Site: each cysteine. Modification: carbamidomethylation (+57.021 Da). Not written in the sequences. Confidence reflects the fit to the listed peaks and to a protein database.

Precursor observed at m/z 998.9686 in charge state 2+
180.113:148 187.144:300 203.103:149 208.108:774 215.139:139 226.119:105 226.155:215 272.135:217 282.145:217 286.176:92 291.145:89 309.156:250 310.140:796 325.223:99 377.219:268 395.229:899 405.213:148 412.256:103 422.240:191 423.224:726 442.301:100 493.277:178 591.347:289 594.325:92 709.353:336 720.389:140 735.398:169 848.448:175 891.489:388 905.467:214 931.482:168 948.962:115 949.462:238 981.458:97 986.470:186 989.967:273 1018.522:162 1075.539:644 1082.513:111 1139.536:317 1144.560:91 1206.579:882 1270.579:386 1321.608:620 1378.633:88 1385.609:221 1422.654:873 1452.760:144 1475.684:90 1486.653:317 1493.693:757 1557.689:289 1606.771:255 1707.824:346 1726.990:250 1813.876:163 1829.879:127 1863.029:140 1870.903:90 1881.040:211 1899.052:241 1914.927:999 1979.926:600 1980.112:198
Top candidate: QPTLATDMGSM[Oxidation]QERITTT (almost certain)
Mods: oxidation on M11
Molecular formula: C80H137N23O32S2
Matched intensity: 59%
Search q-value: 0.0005
Cleavage: one end was not made by the enzyme
Order taken from the database: Q1-P2, T3-L4, S10-M11, R14-T18
Peak annotations: 1206.58 -> y11-64 | 1422.65 -> y13-64 | 310.14 -> b3-17 | 208.11 -> b2-18 | 1493.69 -> y14-64 | 423.22 -> b4-17 | 1075.54 -> y10-64 | 1321.61 -> y12-64 | 1270.58 -> y11 | 1707.82 -> y16-64 | 709.35 -> b7-18 | 1139.54 -> y10 | 1486.65 -> y13 | 591.35 -> y5 | 1557.69 -> y14 | 989.97 -> parent-18^2 | 1606.77 -> y15-64 | 309.16 -> b3-18 | 1385.61 -> y12 | 422.24 -> b4-18 | 493.28 -> b5-18 | 848.45 -> y7 | 931.48 -> y8-64 | 1813.88 -> b17-64 | 1018.52 -> y9-64 | 203.10 -> y2-18 | 720.39 -> y6 | 1082.51 -> y9 | 226.12 -> b2 | 594.33 -> b6-18 | 286.18 -> int TLA

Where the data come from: Biological source: Caenorhabditis elegans. The sample: strain: syp-4::ha(ie29); gfp::cosa-1(meIs8); genotype: HA-tagged SYP-4, GFP-tagged COSA-1; material: meiotic nuclei from germline; time: young adult (48 hours after L1); medium: peptone-enriched nematode growth medium with E. coli OP50; treatment: bait: anti-HA antibody (SYP-4::HA); extract: anti-HA immunoprecipitation, in-gel digestion. The peptides result from digestion with chymotrypsin.